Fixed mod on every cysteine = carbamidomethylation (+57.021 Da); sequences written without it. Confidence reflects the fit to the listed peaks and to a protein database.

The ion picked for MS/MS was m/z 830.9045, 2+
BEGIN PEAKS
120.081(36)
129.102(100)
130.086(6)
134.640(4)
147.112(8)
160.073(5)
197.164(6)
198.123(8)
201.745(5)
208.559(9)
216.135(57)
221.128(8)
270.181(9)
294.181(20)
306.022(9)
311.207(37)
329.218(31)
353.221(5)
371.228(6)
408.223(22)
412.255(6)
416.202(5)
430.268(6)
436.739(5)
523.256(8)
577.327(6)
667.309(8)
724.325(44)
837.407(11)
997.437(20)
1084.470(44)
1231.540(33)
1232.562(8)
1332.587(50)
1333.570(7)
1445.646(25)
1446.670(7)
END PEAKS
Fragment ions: 147.112 = y1, 294.181 = y2, 408.223 = y3, 523.256 = y4, 667.309 = y6, 724.325 = y7, 837.407 = y8, 997.437 = y9, 1084.470 = y10, 1231.540 = y11, 1332.587 = y12, 216.135 = b2, 329.218 = b3, 430.268 = b4, 577.327 = b5, 129.102 = y1-H2O, 130.086 = y1-NH3, 198.123 = b2-H2O, 311.207 = b3-H2O, 412.255 = b4-H2O, 120.081 = imm(F)
Proposed peptides: {"SKLTFSCLGGSDNFK": "99%"}
Molecular formula: C72H113N19O24S; Monoisotopic mass: 1659.7927 Da; Precursor mass error: +1.1 ppm; Share of listed intensity explained: 82%; Bonds covered: 12 of 14; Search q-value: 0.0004; Taxon: Homo sapiens; Precursor neutral mass: 1659.794 Da

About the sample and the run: The sample was prepared from Homo sapiens. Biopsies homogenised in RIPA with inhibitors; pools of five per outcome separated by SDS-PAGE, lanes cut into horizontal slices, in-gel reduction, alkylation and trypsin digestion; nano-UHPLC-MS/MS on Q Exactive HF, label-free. The sample: run type: fraction series; material: kidney cortex biopsy, pooled; fraction: gel slice 21. Proteins were subjected to digestion with trypsin. The instrument was Q Exactive HF.